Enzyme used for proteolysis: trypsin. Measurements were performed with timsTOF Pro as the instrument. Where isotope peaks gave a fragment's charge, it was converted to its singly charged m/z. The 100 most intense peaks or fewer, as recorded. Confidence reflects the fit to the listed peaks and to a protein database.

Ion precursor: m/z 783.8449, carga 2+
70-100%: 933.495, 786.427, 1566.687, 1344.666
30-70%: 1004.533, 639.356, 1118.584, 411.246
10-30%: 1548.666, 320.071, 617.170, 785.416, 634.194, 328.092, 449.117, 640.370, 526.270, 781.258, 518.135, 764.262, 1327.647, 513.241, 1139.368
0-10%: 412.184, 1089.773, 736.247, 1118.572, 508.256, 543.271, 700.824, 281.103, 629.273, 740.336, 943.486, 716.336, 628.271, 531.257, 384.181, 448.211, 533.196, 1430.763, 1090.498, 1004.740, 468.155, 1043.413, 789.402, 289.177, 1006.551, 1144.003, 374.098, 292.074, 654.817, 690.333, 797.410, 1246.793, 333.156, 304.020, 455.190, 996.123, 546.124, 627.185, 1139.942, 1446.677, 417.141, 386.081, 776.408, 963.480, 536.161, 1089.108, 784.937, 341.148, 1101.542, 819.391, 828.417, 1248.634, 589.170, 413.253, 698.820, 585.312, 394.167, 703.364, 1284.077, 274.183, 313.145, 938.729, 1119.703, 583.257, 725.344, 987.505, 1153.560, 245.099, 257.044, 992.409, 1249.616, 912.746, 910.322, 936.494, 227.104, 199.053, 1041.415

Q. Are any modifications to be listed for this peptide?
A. Yes, the peptide has cysteinylation on C1.

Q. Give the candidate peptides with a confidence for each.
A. C[Cysteinyl]PENAFFLDHVR (90%)

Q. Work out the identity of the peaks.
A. y7 = 933.495, y6 = 786.427, precursor = 1566.687, y11 = 1344.666, y8 = 1004.533, y5 = 639.356, y3 = 411.246, b2 = 320.071, b5-NH3 = 617.170, b5 = 634.194, b3 = 449.117, y4 = 526.270, b6 = 781.258, y11-NH3 = 1327.647, internal-FLDH = 513.241, internal-PENA = 412.184, y9 = 1118.572, y4-H2O = 508.256, a2 = 292.074, internal-NAF = 333.156, b4-NH3 = 546.124, y9-NH3 = 1101.542, y2 = 274.183, y8-NH3 = 987.505, b7-H2O = 910.322, internal-PE = 227.104, b8 = 1041.415

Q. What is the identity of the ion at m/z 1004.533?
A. You are looking at y8 at m/z 1004.533, which corresponds to the last 8 residues (AFFLDHVR), charge 1+.

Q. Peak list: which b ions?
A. b2, b3, b5, b6 and b8.

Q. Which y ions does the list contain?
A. y2, y3, y4, y5, y6, y7, y8, y9 and y11.

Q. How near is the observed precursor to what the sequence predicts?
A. The calculated value is m/z 783.8450, and the resulting error is -0.2 ppm.